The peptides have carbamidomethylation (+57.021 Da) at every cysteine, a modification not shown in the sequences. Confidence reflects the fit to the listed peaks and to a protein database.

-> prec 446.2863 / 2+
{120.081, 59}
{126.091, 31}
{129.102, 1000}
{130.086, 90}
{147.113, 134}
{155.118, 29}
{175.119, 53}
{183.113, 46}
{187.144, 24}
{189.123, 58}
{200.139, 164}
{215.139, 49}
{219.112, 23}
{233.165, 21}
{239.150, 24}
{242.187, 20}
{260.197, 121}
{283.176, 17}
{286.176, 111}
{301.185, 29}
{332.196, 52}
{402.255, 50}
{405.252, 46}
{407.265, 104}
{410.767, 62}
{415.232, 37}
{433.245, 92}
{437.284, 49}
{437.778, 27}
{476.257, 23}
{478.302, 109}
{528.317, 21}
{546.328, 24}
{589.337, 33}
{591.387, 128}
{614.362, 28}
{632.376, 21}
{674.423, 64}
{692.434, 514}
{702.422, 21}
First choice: AKTLAFLK
Probability: 0.99
Precursor mass error: -1.0 ppm
Intensity explained: 88%
Bonds covered: 7 of 7
Precursor neutral mass: 890.558 Da
Annotated peaks:
{120.081, 59} = Imm-F
{126.091, 31} = ?
{129.102, 1000} = y1-H2O
{130.086, 90} = y1-NH3
{147.113, 134} = y1
{155.118, 29} = ?
{175.119, 53} = ?
{183.113, 46} = b2-NH3
{187.144, 24} = internal TL-CO
{189.123, 58} = ?
{200.139, 164} = b2
{215.139, 49} = internal TL
{219.112, 23} = internal AF
{233.165, 21} = ?
{239.150, 24} = ?
{242.187, 20} = y2-H2O
{260.197, 121} = y2
{283.176, 17} = b3-H2O
{286.176, 111} = internal TLA
{301.185, 29} = b3
{332.196, 52} = internal LAF
{402.255, 50} = y7-NH3^2
{405.252, 46} = ?
{407.265, 104} = y3
{410.767, 62} = y7^2
{415.232, 37} = ?
{433.245, 92} = internal TLAF
{437.284, 49} = precursor-H2O^2
{437.778, 27} = precursor-NH3^2
{476.257, 23} = ?
{478.302, 109} = y4
{528.317, 21} = ?
{546.328, 24} = ?
{589.337, 33} = ?
{591.387, 128} = y5
{614.362, 28} = b6-H2O
{632.376, 21} = b6
{674.423, 64} = y6-H2O
{692.434, 514} = y6
{702.422, 21} = ?

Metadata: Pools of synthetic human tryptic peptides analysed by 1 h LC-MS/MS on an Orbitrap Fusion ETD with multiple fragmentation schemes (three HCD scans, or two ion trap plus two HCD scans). Recorded for this sample: run type: standard. How were the ions fragmented? By HCD. Material: synthetic peptides.